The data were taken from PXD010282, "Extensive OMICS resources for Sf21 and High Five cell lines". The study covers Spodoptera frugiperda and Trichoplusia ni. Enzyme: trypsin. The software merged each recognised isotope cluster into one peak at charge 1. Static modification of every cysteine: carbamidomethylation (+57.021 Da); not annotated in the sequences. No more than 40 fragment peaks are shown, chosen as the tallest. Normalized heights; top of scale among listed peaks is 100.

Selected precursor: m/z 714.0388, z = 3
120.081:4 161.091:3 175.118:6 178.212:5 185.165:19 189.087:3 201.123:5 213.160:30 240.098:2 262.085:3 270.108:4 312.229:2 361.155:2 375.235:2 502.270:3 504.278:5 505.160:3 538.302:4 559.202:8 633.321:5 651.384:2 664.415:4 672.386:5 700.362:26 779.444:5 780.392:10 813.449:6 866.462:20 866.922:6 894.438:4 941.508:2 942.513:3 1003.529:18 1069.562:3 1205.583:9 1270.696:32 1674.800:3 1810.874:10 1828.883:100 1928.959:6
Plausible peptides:
1. IVVPGDSSDGPIHSQIYTVR [confident, 99%]
Calculated monoisotopic mass: 2139.0960 Da
Precursor error: -0.7 ppm
Share of listed intensity explained: 72%
Bond coverage: 12 of 19
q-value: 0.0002
Stretches of unproven order: I1-V2, P4-G5, S7-D9, G10-I12, T18-V19
Peak assignments: y1 at 175.118 | a2 at 185.165 | int(TV) at 201.123 | b2 at 213.160 | int(PGD) at 270.108 | b3 at 312.229 | y3 at 375.235 | y8^2 at 502.270 | y4 at 538.302 | int(PGDSSD) at 559.202 | y5 at 651.384 | y6 at 779.444 | y14^2 at 780.392 | y7 at 866.462 | y8 at 1003.529 | y11 at 1270.696 | y15 at 1674.800 | y17-H2O at 1810.874 | y17 at 1828.883